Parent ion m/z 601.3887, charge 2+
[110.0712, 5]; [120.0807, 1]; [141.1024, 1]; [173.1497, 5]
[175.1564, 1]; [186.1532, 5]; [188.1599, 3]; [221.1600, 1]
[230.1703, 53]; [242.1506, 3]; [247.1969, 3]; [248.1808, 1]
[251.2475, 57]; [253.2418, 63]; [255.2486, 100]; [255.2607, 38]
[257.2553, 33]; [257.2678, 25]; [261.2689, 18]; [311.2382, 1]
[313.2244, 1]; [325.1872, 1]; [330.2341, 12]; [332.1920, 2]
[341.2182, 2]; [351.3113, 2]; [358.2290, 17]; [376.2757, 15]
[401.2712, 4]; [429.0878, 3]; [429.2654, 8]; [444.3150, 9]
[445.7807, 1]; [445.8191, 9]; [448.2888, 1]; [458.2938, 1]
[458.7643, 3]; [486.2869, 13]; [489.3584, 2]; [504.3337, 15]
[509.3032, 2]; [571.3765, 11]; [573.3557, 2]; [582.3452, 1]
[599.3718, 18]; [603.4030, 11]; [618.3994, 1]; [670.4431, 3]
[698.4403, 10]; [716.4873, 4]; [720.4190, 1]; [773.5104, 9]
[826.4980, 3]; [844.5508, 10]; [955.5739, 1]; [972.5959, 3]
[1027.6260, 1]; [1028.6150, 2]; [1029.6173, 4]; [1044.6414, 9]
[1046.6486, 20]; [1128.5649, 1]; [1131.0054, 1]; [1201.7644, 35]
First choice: (tmt)-QAGLVQK(tmt) (99%)
PTMs: a TMT 6/10/11-plex tag on the N-terminus and a TMT 6/10/11-plex tag on K7; Calculated monoisotopic mass: 1200.7596 Da; Cleavages seen: 6 of 6; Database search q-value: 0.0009; From protein: Vacuolar proton pump subunit B (A0A3Q2CKI8); Position in protein: 200-206; Measured neutral mass: 1200.763 Da
Interpreted peaks:
m/z 230.1703: whole tag
m/z 242.1506: int AGL
m/z 330.2341: a_1
m/z 341.2182: int LVQ
m/z 358.2290: b_1
m/z 376.2757: y_1
m/z 401.2712: a_2
m/z 429.2654: b_2
m/z 458.2938: a_3
m/z 486.2869: b_3
m/z 504.3337: y_2
m/z 571.3765: a_4
m/z 582.3452: b_4-NH3
m/z 599.3718: b_4
m/z 603.4030: y_3
m/z 670.4431: a_5
m/z 698.4403: b_5
m/z 716.4873: y_4
m/z 773.5104: y_5
m/z 826.4980: b_6
m/z 844.5508: y_6
m/z 1201.7644: p

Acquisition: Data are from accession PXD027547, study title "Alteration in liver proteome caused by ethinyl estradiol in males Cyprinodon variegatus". The sample was prepared from Cyprinodon variegatus. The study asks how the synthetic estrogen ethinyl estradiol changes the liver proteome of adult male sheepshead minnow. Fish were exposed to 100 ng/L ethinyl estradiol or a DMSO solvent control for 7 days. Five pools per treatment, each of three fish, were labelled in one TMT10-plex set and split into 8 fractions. Conditions of this sample: run type: fraction series; material: liver; sex: male; TMT mix: 5 ethinyl estradiol 100 ng/L pools and 5 solvent control (DMSO) pools; time: 7 days exposure. The peptides come from proteins digested with trypsin. Data were collected on LTQ Orbitrap Elite.